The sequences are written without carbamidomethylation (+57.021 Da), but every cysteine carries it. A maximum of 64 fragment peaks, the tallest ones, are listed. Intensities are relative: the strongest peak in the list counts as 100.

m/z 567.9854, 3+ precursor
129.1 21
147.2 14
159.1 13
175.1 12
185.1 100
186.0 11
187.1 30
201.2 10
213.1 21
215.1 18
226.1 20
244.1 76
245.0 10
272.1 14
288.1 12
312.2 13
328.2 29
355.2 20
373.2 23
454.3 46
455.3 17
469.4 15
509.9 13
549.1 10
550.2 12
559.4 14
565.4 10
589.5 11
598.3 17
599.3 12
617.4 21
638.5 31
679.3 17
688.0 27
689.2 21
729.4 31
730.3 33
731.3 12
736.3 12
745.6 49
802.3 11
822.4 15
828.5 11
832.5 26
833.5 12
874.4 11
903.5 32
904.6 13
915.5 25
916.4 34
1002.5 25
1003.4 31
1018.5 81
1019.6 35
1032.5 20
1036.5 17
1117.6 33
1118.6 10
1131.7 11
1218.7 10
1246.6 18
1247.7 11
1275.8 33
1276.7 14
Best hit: VIDVGTVDASKYPLPK
Probability: 99%
Chemical formula: C78H128N18O24; Calculated mass: 1700.9349 Da; Mass error: -0.3 ppm; Explained intensity: 60%; Measured neutral mass: 1700.934 Da
Ion assignments: 129.1 [y1-H2O], 147.2 [y1], 185.1 [a2], 213.1 [b2], 226.1 [y2-H2O], 244.1 [y2], 328.2 [b3], 373.2 [y6^2 or y10^3], 454.3 [y4], 455.3 [y4+i], 509.9 [y9^2], 559.4 [y10^2], 617.4 [y5], 638.5 [y12^2], 688.0 [y13^2], 730.3 [b14^2], 745.6 [y14^2], 802.3 [y15^2], 832.5 [y7], 833.5 [y7+i], 903.5 [y8], 904.6 [y8+i], 1018.5 [y9], 1019.6 [y9+i], 1117.6 [y10], 1118.6 [y10+i], 1218.7 [y11], 1275.8 [y12], 1276.7 [y12+i]

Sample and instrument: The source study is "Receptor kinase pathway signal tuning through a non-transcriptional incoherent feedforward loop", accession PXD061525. Organism of origin: Arabidopsis thaliana. Anti-GFP immunoprecipitation of MAKR5-GFP, SDS-PAGE, in-gel trypsin digestion (5 lane slices for shotgun, or MAKR5 band for phospho analysis); nano-LC C18 on an Orbitrap Fusion, DDA top speed, HCD, ion-trap MS2. Conditions of this sample: treatment: CLE45 peptide; material: roots; dose: 20 nM; time: 3 h treatment; extract: anti-GFP immunoprecipitate, gel lane 15-250 kDa. The enzyme used for digestion was trypsin. The data come from Orbitrap Fusion. Expect fragment mass errors of up to 0.5 m/z.